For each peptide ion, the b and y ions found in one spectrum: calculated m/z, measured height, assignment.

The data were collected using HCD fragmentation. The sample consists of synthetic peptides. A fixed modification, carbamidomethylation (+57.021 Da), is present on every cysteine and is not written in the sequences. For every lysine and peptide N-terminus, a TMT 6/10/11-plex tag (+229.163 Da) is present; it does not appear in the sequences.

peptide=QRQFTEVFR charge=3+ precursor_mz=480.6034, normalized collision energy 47
	120.081		999 imm F
	175.119		440 y1
	358.229		180 b1
	421.256		130 y3
	322.187		110 y2
	514.330		110 b2
	257.669		90 b2++
	510.277		80 b6++
	550.298		70 y4
	651.346		70 y5
	321.698		60 b3++
	445.756		50 b5++
	395.232		30 b4++
	798.414		30 y6
	926.473		20 y7
	1019.547		10 b6

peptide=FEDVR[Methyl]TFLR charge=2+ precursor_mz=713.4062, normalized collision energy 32
	621.308		999 b3
	175.119		519 y1
	403.256		250 y6++
	805.504		250 y6
	377.239		150 b1
	506.281		140 b2
	536.319		80 y4
	288.203		60 y2
	435.271		60 y3
	920.531		50 y7
	720.377		30 b4

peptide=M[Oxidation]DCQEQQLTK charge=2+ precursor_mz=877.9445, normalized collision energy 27
	492.233		999 b2
	376.276		869 y1
	477.323		709 y2
	1263.656		639 y8
	590.407		410 y3
	377.206		400 b1
	718.466		350 y4
	909.364		350 b5
	1379.613		250 b9
	1278.566		240 b8
	1378.683		230 y9
	1037.423		160 b6
	780.322		150 b4
	975.567		150 y6
	1103.626		130 y7
	1165.482		130 b7
	652.263		120 b3

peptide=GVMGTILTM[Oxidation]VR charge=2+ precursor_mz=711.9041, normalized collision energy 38
	175.119		999 y1
	788.454		849 b6
	675.370		759 b5
	386.260		629 b2
	287.192		579 b1
	901.538		440 b7
	517.301		260 b3
	1002.586		240 b8
	274.187		230 y2
	574.322		200 b4
	1037.548		60 y9

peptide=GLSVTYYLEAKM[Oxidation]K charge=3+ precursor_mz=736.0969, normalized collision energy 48
	487.308		999 b3
	376.276		759 y1
	287.192		719 b1
	687.424		699 b5
	586.376		559 b4
	400.276		519 b2
	850.487		280 b6
	1013.551		230 b7
	1126.635		70 b8
	1255.677		50 b9

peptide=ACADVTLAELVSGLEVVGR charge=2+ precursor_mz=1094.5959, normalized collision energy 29
	647.302		999 b4
	1541.890		669 y15
	1442.821		470 y14
	746.370		420 b5
	1228.690		370 y12
	1160.582		350 b9
	960.502		330 b7
	1028.610		310 y10
	1157.652		310 y11
	301.207		290 b1
	847.418		280 b6
	816.457		270 y8
	1341.774		270 y13
	1031.539		260 b8
	1273.666		240 b10
	1372.734		220 b11
	1887.984		210 y18
	915.526		200 y9
	461.238		190 b2
	430.277		180 y4
	1656.917		180 y16
	532.275		140 b3
	1727.954		140 y17
	729.425		130 y7
	1758.915		110 b15
	175.119		90 y1
	1459.766		90 b12
	232.140		80 y2
	331.209		80 y3
	559.320		70 y5
	1629.872		50 b14
	672.404		30 y6
	1516.788		30 b13

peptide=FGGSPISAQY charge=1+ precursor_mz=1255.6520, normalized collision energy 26
	1074.578		999 b9
	788.450		769 b6
	946.520		759 b8
	578.314		629 b4
	875.482		579 b7
	678.346		260 y6
	377.239		140 b1
	491.282		110 b3
	434.260		80 b2
	879.421		70 y9
	765.378		40 y7
	310.140		20 y2
	468.209		20 y4
	675.366		20 b5

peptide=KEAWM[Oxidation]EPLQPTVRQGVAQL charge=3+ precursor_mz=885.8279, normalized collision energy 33
	1068.616		999 y10
	625.336		619 b6++
	487.297		380 b4++
	794.434		310 b9++
	730.405		290 b8++
	560.815		270 b5++
	1406.811		250 y13
	394.258		230 b3++
	673.863		230 b7++
	1196.675		190 y11
	358.739		160 b2++
	1249.665		130 b6
	787.508		110 b3
	771.447		90 y7
	973.587		80 b4
	587.428		70 b1
	1309.759		70 y12
	534.812		60 y10++
	971.563		60 y9
	260.160		50 y2
	703.909		50 y13++
	870.516		50 y8
	1120.623		40 b5
	1535.854		40 y14
	294.218		30 b1++
	331.198		30 y3
	1163.143		30 b16++
	1198.662		30 b17++
	132.102		20 y1
	615.346		20 y6
	1113.609		20 b15++
	1459.802		20 b8
	1021.069		10 b13++

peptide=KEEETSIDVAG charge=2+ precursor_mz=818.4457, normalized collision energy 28
	695.877		999 b8++
	745.411		519 b9++
	780.930		310 b10++
	638.363		110 b7++
	581.821		90 b6++
	538.305		30 b5++

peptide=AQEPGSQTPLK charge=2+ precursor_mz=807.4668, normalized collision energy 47
	301.207		999 b1
	429.266		949 b2
	376.276		739 y1
	586.413		639 y3
	558.308		599 b3
	489.360		130 y2
	687.460		110 y4
	712.383		90 b5
	799.415		90 b6
	655.361		70 b4
	927.473		70 b7
	1056.625		60 y8
	1028.521		20 b8

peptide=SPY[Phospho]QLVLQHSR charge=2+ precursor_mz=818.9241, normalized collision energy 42
	317.202		999 b1
	175.119		749 y1
	399.210		270 y3
	640.353		270 y5
	527.268		250 y4
	898.427		220 b5
	785.343		210 b4
	739.421		200 y6
	262.151		190 y2
	997.496		170 b6
	1320.646		150 y10
	852.505		120 y7
	980.564		110 y8
	657.285		70 b3
	414.255		40 b2